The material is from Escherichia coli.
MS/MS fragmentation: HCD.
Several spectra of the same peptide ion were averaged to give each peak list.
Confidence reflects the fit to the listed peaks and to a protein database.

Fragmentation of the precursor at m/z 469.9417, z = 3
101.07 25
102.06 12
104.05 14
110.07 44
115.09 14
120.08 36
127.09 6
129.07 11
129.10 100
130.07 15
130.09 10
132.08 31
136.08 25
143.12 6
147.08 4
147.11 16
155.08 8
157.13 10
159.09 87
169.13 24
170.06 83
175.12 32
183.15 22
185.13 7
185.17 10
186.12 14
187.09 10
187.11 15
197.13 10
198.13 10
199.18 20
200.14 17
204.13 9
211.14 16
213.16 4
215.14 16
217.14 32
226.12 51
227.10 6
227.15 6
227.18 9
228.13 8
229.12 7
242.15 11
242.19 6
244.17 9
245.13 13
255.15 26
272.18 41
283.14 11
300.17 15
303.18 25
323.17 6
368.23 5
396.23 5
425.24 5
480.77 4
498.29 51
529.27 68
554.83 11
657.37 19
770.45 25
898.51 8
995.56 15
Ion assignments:
mz,ion
175.12,y1
303.18,y2
529.27,y4
657.37,y5
770.45,y6
898.51,y7
995.56,y8
498.29,y8^2
554.83,y9^2
300.17,b2
272.18,a2
101.07,imm. Q
102.06,imm. E
159.09,imm. W
Assignment: WLLPQLKPEQR [99%]
Modifications: none; Molecular formula: C66H106N18O16; Calculated monoisotopic mass: 1406.8034 Da; Explained intensity: 34%; Cleavages seen: 8 of 10; Protein: Uncharacterized ABC transporter permease YbbP (ybbP, P77504); Position in protein: 212-222; Organism: Escherichia coli